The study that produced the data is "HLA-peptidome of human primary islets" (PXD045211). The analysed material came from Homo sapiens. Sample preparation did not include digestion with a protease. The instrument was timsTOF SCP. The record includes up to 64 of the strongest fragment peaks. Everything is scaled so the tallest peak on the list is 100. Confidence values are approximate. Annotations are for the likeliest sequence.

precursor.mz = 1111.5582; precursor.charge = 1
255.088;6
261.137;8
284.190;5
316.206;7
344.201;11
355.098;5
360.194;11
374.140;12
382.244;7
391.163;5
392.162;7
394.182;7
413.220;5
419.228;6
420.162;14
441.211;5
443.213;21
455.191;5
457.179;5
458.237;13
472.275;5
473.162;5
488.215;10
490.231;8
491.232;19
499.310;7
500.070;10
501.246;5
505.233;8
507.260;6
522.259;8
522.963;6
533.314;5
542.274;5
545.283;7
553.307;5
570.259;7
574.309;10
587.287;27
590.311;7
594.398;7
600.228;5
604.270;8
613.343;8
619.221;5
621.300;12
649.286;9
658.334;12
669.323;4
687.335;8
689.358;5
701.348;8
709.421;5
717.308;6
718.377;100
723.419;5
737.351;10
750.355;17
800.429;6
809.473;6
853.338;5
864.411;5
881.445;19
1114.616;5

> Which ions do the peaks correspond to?
ion	m/z
y2	261.14
y4	522.26
y5	621.30
y6	718.38
y7	881.45
b3	394.18
b4	491.23
b5	590.31
b6	737.35
y4-17	505.23
y6-17	701.35
y7-17	864.41
PVF internal	344.20
YPV internal	360.19
FNE internal	391.16
MYP internal	392.16
PVFN internal	458.24
VFNE internal	490.23
YPVF internal	507.26
PVFNE internal	587.29

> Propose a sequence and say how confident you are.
{"VMYPVFNEL": "99%"}

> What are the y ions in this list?
y2, y4, y5, y6 and y7.

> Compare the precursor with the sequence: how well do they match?
Theory gives m/z 1111.5492; the error is then +8.1 ppm.

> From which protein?
Programmed cell death protein 10 (PDCD10, Q9BUL8), residues 25 to 33.

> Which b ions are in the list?
b3, b4, b5 and b6.